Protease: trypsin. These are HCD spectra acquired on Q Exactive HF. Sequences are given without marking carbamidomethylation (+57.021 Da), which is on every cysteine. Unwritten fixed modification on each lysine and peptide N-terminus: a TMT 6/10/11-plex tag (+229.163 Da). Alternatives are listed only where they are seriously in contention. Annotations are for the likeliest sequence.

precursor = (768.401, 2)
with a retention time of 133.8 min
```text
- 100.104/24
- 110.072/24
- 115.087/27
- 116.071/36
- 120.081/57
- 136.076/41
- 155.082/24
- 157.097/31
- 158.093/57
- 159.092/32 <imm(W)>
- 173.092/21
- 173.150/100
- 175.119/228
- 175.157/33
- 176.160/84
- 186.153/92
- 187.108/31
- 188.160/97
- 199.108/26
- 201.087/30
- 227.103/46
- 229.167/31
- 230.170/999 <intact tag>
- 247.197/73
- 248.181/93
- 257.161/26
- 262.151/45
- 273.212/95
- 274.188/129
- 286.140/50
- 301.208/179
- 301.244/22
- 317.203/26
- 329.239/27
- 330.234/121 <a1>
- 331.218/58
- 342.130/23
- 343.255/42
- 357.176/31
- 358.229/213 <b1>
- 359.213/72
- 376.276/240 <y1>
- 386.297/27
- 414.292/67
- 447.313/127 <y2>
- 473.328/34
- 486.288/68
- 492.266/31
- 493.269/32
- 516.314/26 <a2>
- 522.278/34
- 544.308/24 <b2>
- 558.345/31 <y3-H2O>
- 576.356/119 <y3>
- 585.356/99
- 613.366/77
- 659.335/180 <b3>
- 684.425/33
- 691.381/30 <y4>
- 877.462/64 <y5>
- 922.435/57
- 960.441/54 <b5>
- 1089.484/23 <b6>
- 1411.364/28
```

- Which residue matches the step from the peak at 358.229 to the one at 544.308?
  The residue mass of tryptophan (W) is 186.079, which matches the gap of 186.079.

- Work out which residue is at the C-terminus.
  Lysine, written K.

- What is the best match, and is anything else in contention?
  QWDWDEAK
Match probability: 99%

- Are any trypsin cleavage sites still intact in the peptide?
  There are none.

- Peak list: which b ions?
  b1, b2, b3, b5 and b6.

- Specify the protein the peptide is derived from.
  V-type proton ATPase subunit C (EHUX00137_LOCUS13884, A0A6U8TSC9), residues 97 to 104; number of other genes with the same peptide: 1.

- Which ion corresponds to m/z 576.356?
  It is y3 at m/z 576.356: the last 3 residues (EAK), charge 1+.